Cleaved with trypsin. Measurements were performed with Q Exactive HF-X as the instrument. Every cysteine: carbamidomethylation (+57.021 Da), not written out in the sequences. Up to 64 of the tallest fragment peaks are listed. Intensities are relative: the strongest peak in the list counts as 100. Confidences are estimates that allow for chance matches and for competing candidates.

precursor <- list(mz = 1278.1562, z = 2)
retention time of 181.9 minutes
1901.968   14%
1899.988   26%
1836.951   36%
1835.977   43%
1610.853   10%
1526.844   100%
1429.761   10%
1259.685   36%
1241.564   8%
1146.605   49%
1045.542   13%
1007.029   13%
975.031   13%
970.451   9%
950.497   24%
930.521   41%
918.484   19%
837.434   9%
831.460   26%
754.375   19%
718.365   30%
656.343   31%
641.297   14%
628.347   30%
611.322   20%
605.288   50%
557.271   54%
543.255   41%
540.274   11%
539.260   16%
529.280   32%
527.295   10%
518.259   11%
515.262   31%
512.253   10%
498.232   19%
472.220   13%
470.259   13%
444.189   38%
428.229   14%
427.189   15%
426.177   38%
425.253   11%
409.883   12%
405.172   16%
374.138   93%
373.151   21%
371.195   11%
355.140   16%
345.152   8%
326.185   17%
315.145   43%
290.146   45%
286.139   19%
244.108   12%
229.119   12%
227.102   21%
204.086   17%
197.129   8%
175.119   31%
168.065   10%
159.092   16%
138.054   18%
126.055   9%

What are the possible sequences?
1) VEGWALPEM(ox)PGLITDVILSLDDR - 99%

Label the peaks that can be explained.
imm. W 159.09
y1 175.12
internal-PE 227.10
b2 229.12
internal-GW 244.11
b3 286.14
y2 290.15
internal-GWA 315.15
internal-EGW-H2O 355.14
internal-EGW 373.15
internal-PEM(ox) 374.14
y3 405.17
internal-GWAL 428.23
internal-EGWA 444.19
b4 472.22
a5 515.26
y4 518.26
b5 543.26
y5 605.29
a6 628.35
internal-PEM(ox)PGL 641.30
b6 656.34
y6 718.37
y7 831.46
y15++ 837.43
y8 930.52
y17++ 950.50
y18-CH4SO++ 975.03
y18++ 1007.03
y9 1045.54
y10 1146.61
y11 1259.69
y13 1429.76
y14 1526.84
y17-CH4SO 1835.98
y17 1899.99